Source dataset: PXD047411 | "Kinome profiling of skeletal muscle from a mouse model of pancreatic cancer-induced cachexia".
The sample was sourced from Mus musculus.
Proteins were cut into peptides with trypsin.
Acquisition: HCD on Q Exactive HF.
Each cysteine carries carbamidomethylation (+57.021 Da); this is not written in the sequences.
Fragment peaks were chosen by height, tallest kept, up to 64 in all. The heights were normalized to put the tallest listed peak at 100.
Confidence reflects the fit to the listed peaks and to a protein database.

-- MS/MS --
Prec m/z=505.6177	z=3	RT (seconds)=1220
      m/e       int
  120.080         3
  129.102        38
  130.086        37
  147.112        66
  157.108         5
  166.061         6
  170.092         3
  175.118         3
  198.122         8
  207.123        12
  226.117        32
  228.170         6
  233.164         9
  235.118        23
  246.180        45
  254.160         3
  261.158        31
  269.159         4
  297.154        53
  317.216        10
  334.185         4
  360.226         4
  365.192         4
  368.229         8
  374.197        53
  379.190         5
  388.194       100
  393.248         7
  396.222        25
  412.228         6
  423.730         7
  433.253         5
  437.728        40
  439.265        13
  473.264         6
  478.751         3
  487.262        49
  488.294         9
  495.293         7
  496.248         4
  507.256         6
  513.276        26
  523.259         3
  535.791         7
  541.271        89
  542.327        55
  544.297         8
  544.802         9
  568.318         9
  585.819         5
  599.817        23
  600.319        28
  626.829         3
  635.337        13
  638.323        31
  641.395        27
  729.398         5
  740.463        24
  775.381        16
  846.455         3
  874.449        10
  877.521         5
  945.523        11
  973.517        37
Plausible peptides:
1. RPASEPHVVPQAVK (near certain)
Mods: none; Molecular formula: C67H111N21O19; Matched intensity: 82%; Cleavages seen: 11 of 13; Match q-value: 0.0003; Protein's organism: Mus musculus
Fragment ions:
129.102: y1-H2O
130.086: y1-NH3
147.112: y1
198.122: PQ-CO internal
207.123: PH-CO internal
226.117: PQ internal
228.170: y2-H2O
235.118: PH internal
246.180: y2
254.160: b2
297.154: PQA internal
317.216: y3
334.185: PHV internal
379.190: b7-H2O(2+)
388.194: b7(2+)
396.222: VPQA internal
412.228: b4
433.253: PHVV internal
437.728: b8(2+)
439.265: y8(2+)
478.751: b9-NH3(2+)
487.262: b9(2+)
513.276: a5
523.259: b5-H2O
535.791: b10(2+)
541.271: b5
542.327: y5
599.817: b11(2+)
600.319: b11(2+) M+1
635.337: b12(2+)
638.323: b6
641.395: y6
740.463: y7
775.381: b7
846.455: a8
874.449: b8
877.521: y8
945.523: a9
973.517: b9